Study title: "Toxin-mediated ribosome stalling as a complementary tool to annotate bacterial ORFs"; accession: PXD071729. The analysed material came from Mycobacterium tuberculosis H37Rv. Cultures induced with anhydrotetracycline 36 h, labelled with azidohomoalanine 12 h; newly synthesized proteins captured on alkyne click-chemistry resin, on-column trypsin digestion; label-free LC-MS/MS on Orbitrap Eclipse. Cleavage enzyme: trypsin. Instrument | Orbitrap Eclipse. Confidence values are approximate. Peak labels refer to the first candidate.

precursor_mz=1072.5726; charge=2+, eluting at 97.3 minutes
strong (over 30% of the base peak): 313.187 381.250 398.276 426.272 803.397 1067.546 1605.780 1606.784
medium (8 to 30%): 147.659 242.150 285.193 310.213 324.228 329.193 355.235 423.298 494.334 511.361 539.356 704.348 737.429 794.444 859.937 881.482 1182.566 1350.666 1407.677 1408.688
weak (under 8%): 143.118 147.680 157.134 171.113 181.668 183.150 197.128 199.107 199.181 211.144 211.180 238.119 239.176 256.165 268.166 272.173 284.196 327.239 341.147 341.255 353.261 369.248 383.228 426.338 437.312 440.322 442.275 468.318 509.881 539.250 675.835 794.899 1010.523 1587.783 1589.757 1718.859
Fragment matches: b5 426.272, b4 313.187, y17 13C 1606.784, a5 398.276, y17 1605.780, y11 1067.546, y17(2+) 803.397, b3 242.150, b15 1350.666, y9 881.482, y7 737.429, a4 285.193, a6 511.361, int. LIP 324.228, b6 539.356, y8 794.444, y12 1182.566, y3 329.193, y15 13C 1408.688, y15 1407.677, y15(2+) 704.348, y18(2+) 859.937, int. LAA 256.165, b2 171.113, y14(2+) 675.835, int. IP 211.144, y17-18 1587.783, int. LGP 268.166, y4 442.275, a2 143.118, int. LAAL 369.248, int. IP-28 183.150, y10 1010.523, y2 272.173, int. GPAD 341.147, y18 1718.859, int. PT 199.107
Peptide call: GLAALIPTGPADGESGPPTLGPR
Assignment confidence: confident
Error: +1.5 ppm; Bond coverage: 16 of 22; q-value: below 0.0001; Protein match: Probable chromosome-partitioning protein ParB (parB, P9WIJ9); Protein positions: 14-36; Organism: Mycobacterium tuberculosis; Observed mass: 2143.131 Da; Order not fixed by the main ion series: G1-L2, P7-T8, P10-A11, P17-T19, P22-R23